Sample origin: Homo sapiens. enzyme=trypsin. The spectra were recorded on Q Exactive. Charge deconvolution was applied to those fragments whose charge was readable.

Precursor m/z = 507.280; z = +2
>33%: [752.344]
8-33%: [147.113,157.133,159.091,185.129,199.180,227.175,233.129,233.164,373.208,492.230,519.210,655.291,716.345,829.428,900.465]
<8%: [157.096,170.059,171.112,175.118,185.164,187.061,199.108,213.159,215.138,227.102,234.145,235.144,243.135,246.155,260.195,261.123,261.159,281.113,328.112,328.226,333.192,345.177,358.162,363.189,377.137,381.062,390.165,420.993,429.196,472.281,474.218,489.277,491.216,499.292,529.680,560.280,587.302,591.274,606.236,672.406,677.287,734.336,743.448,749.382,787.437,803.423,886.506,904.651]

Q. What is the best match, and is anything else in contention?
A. IALEDVPEK
Conf.: 0.99

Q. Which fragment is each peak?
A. 373.208: y3; 829.428: y7; 900.465: y8; 157.133: a2; 185.129: b2; 716.345: y6; 147.113: y1; 472.281: y4; 587.302: y5; 429.196: internal ALED; 358.162: internal LED